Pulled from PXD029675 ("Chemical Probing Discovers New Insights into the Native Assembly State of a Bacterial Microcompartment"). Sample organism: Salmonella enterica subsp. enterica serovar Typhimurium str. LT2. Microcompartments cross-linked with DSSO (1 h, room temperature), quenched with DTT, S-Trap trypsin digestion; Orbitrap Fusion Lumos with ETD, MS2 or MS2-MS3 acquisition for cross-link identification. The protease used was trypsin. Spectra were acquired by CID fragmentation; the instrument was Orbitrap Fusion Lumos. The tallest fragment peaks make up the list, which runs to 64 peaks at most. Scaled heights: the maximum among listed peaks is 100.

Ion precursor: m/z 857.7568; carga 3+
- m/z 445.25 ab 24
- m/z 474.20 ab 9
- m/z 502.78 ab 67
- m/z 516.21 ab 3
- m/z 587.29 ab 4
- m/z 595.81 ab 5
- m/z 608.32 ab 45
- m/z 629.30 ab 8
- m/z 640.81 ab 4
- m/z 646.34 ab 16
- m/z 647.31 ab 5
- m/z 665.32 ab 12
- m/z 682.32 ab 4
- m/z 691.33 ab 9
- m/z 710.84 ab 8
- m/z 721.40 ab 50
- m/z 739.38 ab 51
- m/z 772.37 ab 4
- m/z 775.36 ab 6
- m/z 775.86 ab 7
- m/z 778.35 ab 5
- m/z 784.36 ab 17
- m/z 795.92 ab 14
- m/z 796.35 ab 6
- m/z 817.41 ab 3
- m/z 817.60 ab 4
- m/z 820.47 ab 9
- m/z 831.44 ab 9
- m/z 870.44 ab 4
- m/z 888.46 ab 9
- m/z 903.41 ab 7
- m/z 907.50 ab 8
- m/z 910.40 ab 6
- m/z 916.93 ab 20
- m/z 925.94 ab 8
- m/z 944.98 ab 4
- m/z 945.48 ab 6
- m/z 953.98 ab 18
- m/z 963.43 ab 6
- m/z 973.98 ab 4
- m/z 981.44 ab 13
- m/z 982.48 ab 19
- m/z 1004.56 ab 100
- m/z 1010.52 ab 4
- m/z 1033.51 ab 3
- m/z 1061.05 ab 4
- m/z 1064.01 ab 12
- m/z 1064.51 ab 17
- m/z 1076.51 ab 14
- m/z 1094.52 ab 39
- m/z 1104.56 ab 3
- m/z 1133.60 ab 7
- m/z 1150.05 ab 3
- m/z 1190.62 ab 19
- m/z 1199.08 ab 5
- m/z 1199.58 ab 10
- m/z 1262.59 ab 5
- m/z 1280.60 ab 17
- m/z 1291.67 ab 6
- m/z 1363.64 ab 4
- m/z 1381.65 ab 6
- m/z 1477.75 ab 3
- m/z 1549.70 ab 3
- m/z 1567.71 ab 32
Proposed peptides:
* EYASTIMNALWTGEPSVIYGNVR	0.99
PTMs: none
Elemental formula: C115H175N29O36S
Calculated mass: 2570.2475 Da
Matched intensity: 78%
Cleavages seen: 17 of 22
Measured neutral mass: 2570.249 Da
Residues the ladder does not order: E1-A3, G20-R23
Assignments:
* 445.25 = y4
* 474.20 = internal WTGE
* 502.78 = y9^2+
* 595.81 = y11^2+
* 608.32 = y5
* 646.34 = y12^2+
* 647.31 = b6-H2O
* 665.32 = b6
* 721.40 = y6
* 739.38 = y13^2+
* 778.35 = b7-H2O
* 795.92 = y14^2+
* 796.35 = b7
* 820.47 = y7
* 831.44 = y15^2+
* 888.46 = y16^2+
* 907.50 = y8
* 910.40 = b8
* 944.98 = y17-H2O^2+
* 945.48 = y17-NH3^2+
* 953.98 = y17^2+
* 963.43 = b9-H2O
* 981.44 = b9
* 1004.56 = y9
* 1010.52 = y18^2+
* 1061.05 = y19^2+
* 1076.51 = b10-H2O
* 1094.52 = b10
* 1104.56 = y20^2+
* 1133.60 = y10
* 1190.62 = y11
* 1262.59 = b11-H2O
* 1280.60 = b11
* 1291.67 = y12
* 1363.64 = b12-H2O
* 1381.65 = b12
* 1477.75 = y13
* 1549.70 = b14-H2O
* 1567.71 = b14